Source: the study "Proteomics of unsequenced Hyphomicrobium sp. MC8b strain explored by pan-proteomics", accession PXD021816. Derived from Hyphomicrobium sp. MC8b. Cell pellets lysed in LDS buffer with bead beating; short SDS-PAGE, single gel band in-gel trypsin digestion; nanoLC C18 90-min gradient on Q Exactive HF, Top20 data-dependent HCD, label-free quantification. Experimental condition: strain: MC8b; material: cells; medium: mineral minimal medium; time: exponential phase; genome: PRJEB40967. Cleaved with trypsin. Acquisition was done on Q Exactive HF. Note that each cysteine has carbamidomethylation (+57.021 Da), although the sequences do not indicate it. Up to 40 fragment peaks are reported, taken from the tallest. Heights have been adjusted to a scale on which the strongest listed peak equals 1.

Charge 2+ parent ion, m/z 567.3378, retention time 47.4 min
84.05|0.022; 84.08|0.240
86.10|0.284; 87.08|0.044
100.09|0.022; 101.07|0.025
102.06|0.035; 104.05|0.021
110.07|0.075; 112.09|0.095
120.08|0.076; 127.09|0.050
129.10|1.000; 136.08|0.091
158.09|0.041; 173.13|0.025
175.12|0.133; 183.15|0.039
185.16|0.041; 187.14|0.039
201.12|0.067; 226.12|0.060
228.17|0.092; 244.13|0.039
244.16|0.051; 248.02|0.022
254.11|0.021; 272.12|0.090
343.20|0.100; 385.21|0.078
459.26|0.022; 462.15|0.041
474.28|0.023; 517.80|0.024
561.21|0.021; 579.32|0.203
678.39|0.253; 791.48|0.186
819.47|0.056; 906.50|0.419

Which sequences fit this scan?
- VKDIVGFIRS - 99%

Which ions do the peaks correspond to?
906.50	y8
86.10	L/I immonium
678.39	y6
84.08	K-17 immonium
579.32	y5
791.48	y7
343.20	b3
112.09	R-17 immonium
228.17	b2
385.21	internal-DIVG
120.08	F immonium
517.80	y9(2+)
474.28	internal-GFIR

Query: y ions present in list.
y5, y6, y7, y8 and y9.

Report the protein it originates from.
Tryptophan--tRNA ligase (trpS, A0A1I7NTX0, Hyphomicrobium facile), residues 336 to 345; it is shared, with other genes numbering 1.

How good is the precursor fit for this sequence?
The theoretical m/z is 567.3375, which gives an error of +0.5 ppm.